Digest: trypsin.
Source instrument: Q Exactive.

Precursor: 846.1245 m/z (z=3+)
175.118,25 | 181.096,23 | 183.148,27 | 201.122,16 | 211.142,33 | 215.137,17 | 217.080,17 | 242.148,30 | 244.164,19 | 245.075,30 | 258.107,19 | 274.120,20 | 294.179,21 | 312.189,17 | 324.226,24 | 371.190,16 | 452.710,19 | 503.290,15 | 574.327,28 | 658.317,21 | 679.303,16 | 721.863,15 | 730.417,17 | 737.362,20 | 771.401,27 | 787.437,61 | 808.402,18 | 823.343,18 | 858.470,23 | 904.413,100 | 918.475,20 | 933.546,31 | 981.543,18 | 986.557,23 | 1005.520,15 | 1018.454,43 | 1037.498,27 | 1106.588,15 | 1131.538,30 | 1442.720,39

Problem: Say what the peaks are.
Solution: 244.164 is y2 +PK; 679.303 is y6; 904.413 is y8 +PQ; 452.710 is y8^2; 1018.454 is y9 +N; 1131.538 is y10 +L; 1442.720 is y13 +PTL; 721.863 is y13^2; 242.148 is b2 +IQ; 371.190 is b3 +E; 658.317 is b6 +MGV; 771.401 is b7 +L; 981.543 is b9 +PL; 294.179 is internal-LPT-H2O; 312.189 is internal-LPT; 324.226 is internal-LPL

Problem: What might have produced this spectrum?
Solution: IQEMGVLPLLPTLLNPQSSC(+57.02)TPK (confident)

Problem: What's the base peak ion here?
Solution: m/z 904.413 corresponds to y8, i.e. the last 8 residues (PQSSCTPK), charge 1+.